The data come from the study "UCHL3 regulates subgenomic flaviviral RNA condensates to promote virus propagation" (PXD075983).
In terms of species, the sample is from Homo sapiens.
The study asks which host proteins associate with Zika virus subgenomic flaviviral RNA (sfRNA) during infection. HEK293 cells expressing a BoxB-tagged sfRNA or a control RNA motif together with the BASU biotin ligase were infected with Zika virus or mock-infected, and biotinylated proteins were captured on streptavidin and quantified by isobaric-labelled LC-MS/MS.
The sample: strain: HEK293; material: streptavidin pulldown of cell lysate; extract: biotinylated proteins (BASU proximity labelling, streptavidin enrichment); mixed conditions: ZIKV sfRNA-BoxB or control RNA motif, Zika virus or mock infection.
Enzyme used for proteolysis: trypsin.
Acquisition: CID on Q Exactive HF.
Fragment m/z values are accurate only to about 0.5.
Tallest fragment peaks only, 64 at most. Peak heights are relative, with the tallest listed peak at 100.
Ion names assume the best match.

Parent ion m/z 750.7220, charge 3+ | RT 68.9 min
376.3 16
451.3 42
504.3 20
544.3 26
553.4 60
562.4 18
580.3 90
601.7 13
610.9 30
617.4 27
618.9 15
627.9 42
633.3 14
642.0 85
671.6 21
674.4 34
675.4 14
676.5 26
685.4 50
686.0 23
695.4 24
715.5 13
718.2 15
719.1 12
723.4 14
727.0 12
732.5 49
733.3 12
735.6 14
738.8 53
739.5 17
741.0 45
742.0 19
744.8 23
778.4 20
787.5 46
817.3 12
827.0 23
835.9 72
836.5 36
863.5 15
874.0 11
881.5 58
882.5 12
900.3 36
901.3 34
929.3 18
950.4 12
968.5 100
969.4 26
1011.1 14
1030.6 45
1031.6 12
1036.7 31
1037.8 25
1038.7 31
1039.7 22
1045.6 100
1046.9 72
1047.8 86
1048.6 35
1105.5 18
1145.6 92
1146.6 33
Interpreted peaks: 451.3 y1 +K(tmtpro) | 580.3 y2 +E | 695.4 y3 +D | 881.5 y5 +EG | 968.5 y6 +S | 1105.5 y7 +H | 553.4 y7^2 | 610.9 y8^2 +D | 732.5 y10^2 +NE | 817.3 y12^2 +GI | 874.0 y13^2 +L | 376.3 b1 +(tmtpro)-A | 504.3 b2 +Q | 617.4 b3 +L | 674.4 b4 +G | 787.5 b5 +I | 1030.6 b7 +NE | 1145.6 b8 +D | 642.0 b9^2 +H | 685.4 b10^2 +S | 778.4 b12^2 +EG | 835.9 b13^2 +D | 900.3 b14^2 +E | 863.5 y5-H2O | 950.4 y6-H2O | 723.4 y10-H2O^2 | 676.5 b10-H2O^2 | 827.0 b13-H2O^2 | 744.8 precursor-H2O^3 | 882.5 y5 M+1 | 969.4 y6 M+1 | 1031.6 b7 M+1 | 1146.6 b8 M+1
Match: (tmtpro)-AQLGINEDHSEGDEK(tmtpro) (99%)
Error: +0.9 ppm | Share of listed intensity explained: 58% | Cleavages seen: 12 of 14 | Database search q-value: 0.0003 | Species: Homo sapiens | Neutral mass: 2249.144 Da